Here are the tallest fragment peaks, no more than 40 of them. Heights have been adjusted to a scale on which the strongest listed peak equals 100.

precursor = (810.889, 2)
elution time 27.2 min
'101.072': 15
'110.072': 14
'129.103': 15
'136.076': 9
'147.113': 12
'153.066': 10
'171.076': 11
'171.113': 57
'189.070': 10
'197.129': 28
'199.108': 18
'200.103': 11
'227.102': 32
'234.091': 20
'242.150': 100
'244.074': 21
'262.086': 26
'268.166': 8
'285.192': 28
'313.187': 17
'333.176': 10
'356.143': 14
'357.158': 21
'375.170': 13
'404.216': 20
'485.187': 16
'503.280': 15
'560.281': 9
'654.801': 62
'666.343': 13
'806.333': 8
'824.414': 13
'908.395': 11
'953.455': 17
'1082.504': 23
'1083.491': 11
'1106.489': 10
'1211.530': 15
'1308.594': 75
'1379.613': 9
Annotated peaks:
147.11: y1
333.18: y3
404.22: y4
503.28: y5
666.34: y6
824.41: y8
953.46: y9
1082.50: y10
1211.53: y11
1308.59: y12
654.80: y12(2+)
171.11: b2
242.15: b3
313.19: b4
129.10: y1-H2O
285.19: a4
199.11: int. PE-CO
200.10: int. GAA
227.10: int. PE
356.14: int. PEE
485.19: int. PEEE
136.08: imm(Y)
Best candidate: LGAAPEEESAYVAGEK
Confidence in the match: 99%
Mods: none
Theoretical neutral mass: 1619.7679 Da
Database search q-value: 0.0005
Protein: NSFL1 cofactor p47 (NSFL1C, Q9UNZ2)
Species: Homo sapiens
Residues the ladder does not order: L1-G2, S9-A10, G14-E15

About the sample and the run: organism=Homo sapiens. The sample: strain: SH-SY5Y; material: cells; genotype: TurboID-TDP43 wild type; extract: streptavidin pull-down. The protease here was trypsin. Fragment spectra were generated by HCD and measured on Q Exactive.